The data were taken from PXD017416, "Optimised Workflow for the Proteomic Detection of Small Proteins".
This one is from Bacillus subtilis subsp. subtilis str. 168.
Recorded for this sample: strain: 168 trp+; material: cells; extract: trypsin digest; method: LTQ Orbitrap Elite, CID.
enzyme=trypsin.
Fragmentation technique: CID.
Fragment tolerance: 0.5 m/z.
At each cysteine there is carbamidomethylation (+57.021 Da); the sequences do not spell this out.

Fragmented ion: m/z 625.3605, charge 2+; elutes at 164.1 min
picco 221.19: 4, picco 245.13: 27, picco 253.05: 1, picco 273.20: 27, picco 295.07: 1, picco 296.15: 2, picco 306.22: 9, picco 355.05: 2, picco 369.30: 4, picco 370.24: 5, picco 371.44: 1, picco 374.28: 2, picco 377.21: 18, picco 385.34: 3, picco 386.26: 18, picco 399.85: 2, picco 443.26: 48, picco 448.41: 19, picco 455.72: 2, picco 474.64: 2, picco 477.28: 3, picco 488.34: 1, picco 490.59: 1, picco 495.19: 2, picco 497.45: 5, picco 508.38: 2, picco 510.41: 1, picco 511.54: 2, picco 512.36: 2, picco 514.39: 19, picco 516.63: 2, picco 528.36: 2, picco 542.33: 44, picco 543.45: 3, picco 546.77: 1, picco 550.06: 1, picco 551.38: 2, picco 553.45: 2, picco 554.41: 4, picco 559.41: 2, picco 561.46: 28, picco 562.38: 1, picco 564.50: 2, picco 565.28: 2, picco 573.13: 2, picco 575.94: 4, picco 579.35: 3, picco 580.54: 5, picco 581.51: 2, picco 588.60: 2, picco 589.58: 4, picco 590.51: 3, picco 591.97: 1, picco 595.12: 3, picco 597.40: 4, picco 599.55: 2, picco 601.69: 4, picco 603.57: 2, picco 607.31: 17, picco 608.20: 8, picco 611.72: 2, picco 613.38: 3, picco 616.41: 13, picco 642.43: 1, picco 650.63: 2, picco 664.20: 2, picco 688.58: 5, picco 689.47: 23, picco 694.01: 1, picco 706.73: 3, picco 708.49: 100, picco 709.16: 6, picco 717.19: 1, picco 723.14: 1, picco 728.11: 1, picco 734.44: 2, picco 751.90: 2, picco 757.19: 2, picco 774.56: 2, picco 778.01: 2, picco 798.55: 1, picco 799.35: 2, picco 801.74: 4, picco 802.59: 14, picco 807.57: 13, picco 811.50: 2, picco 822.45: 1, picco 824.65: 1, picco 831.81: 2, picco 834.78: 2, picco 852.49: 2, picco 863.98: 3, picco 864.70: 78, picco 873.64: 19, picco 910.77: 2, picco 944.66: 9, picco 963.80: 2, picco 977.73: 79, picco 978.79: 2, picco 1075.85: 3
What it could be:
- [Delta:H(2)C(2)]-VFLGVFLAAMR 90%
PTMs: an acetaldehyde adduct on the N-terminus
Calculated mass: 1248.7053 Da
Precursor mass error: +0.9 ppm
Matched intensity: 75%
Backbone bonds with an ion: 9 of 10
Source protein: Sulfate adenylyltransferase (sat, O34764)
Position in protein: 244-254
Protein's organism: Bacillus subtilis
Measured neutral mass: 1248.706 Da
Residues whose order the peaks leave open: V1-F2
Fragment assignments: y2 = 306.22, y3 = 377.21, y4 = 448.41, y5 = 561.46, y6 = 708.49, y7 = 807.57, y8 = 864.70, y9 = 977.73, b2 = 273.20, b3 = 386.26, b4 = 443.26, b5 = 542.33, b6 = 689.47, b7 = 802.59, b8 = 873.64, b9 = 944.66, b10 = 1075.85, a2 = 245.13, a5 = 514.39, parent-H2O^2 = 616.41, y5 iso1 = 562.38, y9 iso1 = 978.79